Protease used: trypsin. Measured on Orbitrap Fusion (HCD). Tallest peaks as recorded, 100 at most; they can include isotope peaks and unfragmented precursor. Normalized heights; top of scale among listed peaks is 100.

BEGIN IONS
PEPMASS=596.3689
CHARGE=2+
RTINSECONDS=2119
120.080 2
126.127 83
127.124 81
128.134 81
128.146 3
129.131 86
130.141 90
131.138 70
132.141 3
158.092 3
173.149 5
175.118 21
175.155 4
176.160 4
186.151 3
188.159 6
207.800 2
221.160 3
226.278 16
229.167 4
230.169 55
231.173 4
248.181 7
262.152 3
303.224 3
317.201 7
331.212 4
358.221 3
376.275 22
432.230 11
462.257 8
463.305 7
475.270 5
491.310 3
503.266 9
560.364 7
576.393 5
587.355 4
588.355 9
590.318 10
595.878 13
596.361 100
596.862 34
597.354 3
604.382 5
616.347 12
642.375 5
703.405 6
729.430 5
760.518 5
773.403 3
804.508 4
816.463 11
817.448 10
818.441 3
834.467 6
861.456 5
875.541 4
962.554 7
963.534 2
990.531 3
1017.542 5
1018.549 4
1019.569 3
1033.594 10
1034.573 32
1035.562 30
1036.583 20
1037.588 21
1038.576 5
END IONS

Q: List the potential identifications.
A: (tmt)-SDALLSK(tmt)
Conf.: secure

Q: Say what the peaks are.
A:
376.275: y1
463.305: y2
576.393: y3
760.518: y5
875.541: y6
317.201: b1
432.230: b2
503.266: b3
616.347: b4
729.430: b5
816.463: b6
475.270: a3
588.355: a4
587.355: p-H2O²⁺
230.169: tag ion
126.127: reporter ion
127.124: reporter ion
128.134: reporter ion
129.131: reporter ion
130.141: reporter ion
131.138: reporter ion
132.141: reporter ion M+1
231.173: tag ion M+1

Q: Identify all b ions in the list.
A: b1, b2, b3, b4, b5 and b6.

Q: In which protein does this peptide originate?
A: DmX-like protein 2 (DMXL2, Q8TDJ6), residues 1151 to 1157.

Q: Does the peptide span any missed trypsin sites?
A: None present.

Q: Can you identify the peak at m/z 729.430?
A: m/z 729.430 = b5; the first 5 residues (SDALL), charge 1+.